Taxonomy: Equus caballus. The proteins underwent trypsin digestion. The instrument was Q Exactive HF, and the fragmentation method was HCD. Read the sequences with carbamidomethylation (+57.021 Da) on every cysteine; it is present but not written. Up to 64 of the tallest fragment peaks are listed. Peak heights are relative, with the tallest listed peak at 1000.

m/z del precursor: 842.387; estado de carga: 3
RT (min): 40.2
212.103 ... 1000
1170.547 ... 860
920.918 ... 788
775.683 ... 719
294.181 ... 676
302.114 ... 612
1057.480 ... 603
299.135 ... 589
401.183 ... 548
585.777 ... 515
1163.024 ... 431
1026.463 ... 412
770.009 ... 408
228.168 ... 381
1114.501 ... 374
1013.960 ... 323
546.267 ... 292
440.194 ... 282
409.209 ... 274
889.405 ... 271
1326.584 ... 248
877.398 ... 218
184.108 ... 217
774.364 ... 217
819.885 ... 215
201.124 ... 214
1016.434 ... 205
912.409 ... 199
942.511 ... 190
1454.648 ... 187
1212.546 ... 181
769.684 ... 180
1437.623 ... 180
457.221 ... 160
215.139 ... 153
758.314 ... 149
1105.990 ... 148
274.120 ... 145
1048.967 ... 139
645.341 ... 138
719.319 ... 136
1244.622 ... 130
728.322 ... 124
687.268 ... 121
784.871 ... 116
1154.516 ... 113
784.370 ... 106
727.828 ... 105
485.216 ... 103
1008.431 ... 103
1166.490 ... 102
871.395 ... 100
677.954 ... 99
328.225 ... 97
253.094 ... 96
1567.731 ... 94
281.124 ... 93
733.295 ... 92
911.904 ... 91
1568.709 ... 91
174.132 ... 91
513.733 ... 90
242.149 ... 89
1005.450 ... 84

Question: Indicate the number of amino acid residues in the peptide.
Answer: A total of 21 residues.

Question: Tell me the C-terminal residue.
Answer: Lysine [K].

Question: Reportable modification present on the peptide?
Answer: None to report.

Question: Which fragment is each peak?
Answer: [(294.181, "y2+ +FK"), (409.209, "y3+ +D"), (546.267, "y4+ +H"), (645.341, "y5+ +V"), (889.405, "y7+ +DE"), (1026.463, "y8+ +H"), (513.733, "y8++"), (1212.546, "y9+ +W"), (1326.584, "y10+ +N"), (1454.648, "y11+ +Q"), (727.828, "y11++"), (1567.731, "y12+ +I"), (784.370, "y12++"), (819.885, "y13++ +A"), (877.398, "y14++ +D"), (920.918, "y15++ +S"), (1013.960, "y16++ +W"), (1057.480, "y17++ +S"), (1114.501, "y18++ +N"), (1163.024, "y19++ +P"), (775.683, "y19+++"), (201.124, "b2+ +SI"), (871.395, "y7-H2O+"), (1437.623, "y11-NH3+"), (719.319, "y11-NH3++"), (911.904, "y15-H2O++"), (912.409, "y15-NH3++"), (1005.450, "y16-NH3++"), (1048.967, "y17-NH3++"), (1105.990, "y18-NH3++"), (1154.516, "y19-NH3++"), (184.108, "int. PN-CO"), (212.103, "int. PN"), (242.149, "int. IQ"), (253.094, "int. HD"), (274.120, "int. SW"), (281.124, "int. PNS-H2O"), (299.135, "int. PNS"), (485.216, "int. PNSW"), (784.871, "y12++ M+1")]

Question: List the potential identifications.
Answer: SIPNSWSDAIQNWHDEVHDFK
ID confidence: almost certain, 99%
Other candidates: none close